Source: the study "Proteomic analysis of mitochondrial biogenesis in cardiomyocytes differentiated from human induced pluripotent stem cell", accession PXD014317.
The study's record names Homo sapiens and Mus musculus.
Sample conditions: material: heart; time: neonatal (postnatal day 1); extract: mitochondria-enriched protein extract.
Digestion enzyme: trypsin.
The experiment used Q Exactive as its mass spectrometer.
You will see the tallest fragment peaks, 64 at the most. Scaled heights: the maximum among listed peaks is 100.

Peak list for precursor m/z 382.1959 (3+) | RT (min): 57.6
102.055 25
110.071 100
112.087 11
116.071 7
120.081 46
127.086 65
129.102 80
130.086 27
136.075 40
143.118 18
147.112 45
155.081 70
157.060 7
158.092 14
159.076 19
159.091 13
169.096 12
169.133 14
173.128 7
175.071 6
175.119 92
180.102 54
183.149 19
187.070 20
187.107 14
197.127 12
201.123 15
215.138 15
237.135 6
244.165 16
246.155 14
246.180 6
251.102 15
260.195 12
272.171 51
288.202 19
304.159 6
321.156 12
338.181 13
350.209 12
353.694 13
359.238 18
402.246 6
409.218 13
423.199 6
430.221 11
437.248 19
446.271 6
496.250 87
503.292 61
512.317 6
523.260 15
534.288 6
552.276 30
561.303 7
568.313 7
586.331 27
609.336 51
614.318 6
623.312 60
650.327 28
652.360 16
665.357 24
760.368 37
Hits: {"VDAVHADVYR": 0.99}
Mods: none | Calculated monoisotopic mass: 1143.5673 Da | Precursor mass error: -1.2 ppm | Matched intensity: 29%
Fragment assignments: 110.071 -> immonium H, 112.087 -> immonium R-17, 136.075 -> immonium Y, 158.092 -> y(1)-17, 175.119 -> y(1), 187.107 -> a(2), 321.156 -> y(2)-17, 338.181 -> y(2), 423.199 -> internal-DAVH, 430.221 -> y(7)^2, 437.248 -> y(3), 523.260 -> y(9)^2, 552.276 -> y(4), 623.312 -> y(5), 760.368 -> y(6)